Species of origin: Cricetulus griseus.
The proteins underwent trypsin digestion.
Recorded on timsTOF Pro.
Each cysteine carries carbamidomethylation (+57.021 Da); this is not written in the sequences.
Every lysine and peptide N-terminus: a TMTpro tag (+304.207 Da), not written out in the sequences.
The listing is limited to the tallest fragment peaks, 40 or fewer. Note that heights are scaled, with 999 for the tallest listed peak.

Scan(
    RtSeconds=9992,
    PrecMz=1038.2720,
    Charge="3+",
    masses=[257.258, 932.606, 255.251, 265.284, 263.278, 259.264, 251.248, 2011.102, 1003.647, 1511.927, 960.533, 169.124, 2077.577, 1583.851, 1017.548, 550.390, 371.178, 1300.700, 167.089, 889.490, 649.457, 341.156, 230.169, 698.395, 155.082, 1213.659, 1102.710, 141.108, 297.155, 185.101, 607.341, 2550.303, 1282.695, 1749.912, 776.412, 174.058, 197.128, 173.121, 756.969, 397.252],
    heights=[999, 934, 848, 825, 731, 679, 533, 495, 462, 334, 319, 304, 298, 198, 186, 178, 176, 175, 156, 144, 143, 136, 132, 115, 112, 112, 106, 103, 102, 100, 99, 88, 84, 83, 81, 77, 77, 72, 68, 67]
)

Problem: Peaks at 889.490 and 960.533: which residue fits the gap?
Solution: The step is 71.043; alanine (A) has residue mass 71.037 and matches it.

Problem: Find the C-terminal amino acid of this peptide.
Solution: K, that is, lysine.

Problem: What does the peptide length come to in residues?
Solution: Residues: 25.

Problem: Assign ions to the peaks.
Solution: 550.390 = y2 +VK, 649.457 = y3 +V, 932.606 = y6 +PSV, 1003.647 = y7 +A, 1102.710 = y8 +V, 1511.927 = y12, 776.412 = b4, 889.490 = b5 +L, 960.533 = b6 +A, 1017.548 = b7 +G, 1213.659 = b9 +PV, 1300.700 = b10 +S, 2011.102 = b17, 1282.695 = b10-H2O, 1583.851 = b13-H2O, 297.155 = internal-PAQ

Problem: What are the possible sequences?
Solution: DLENLAGPVSLSTPAQLVAPSVVVK
Reliability: confident, 99%